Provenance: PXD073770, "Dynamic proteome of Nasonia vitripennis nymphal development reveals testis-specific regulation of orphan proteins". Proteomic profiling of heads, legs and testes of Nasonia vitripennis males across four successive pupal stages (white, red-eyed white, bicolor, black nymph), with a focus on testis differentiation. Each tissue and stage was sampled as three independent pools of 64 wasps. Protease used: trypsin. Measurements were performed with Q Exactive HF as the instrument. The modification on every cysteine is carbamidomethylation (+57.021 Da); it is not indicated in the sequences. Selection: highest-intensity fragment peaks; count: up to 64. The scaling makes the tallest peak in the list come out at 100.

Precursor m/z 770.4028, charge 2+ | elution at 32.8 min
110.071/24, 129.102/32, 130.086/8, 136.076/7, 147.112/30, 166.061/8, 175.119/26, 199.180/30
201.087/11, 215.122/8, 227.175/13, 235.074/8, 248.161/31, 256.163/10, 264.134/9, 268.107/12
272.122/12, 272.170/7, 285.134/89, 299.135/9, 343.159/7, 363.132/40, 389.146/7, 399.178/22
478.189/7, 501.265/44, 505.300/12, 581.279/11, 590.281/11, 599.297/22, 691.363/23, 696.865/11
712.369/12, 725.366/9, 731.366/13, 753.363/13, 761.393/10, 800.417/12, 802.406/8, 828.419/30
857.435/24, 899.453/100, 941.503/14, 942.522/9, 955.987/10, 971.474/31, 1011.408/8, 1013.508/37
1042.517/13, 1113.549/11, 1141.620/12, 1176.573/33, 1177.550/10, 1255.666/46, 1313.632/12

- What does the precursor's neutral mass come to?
  1538.791 Da, i.e. (m/z − 1.00728) × 2.

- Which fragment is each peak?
  - 147.112: y1 +K
- 248.161: y2 +T
- 505.300: y5 +GSI
- 691.363: y7 +AD
- 828.419: y8 +H
- 941.503: y9 +L
- 1141.620: y11 +SL
- 1255.666: y12 +N
- 696.865: y13++ +H
- 285.134: b2 +FH
- 399.178: b3 +N
- 599.297: b5 +SL
- 712.369: b6 +L
- 590.281: b11++
- 129.102: y1-H2O
- 130.086: y1-NH3
- 581.279: b5-H2O
- 761.393: prec-H2O++
- 110.071: H immonium

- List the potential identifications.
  {"FHNSLLHADGSITK": 0.99}
Likely also present: IIAEAANGPTTPAADK (2+, m/z 770.40): b2 227.175, y5 501.265, y8 800.417, y9 857.435, y10 971.474, y11 1042.517, y12 1113.549, y14 1313.632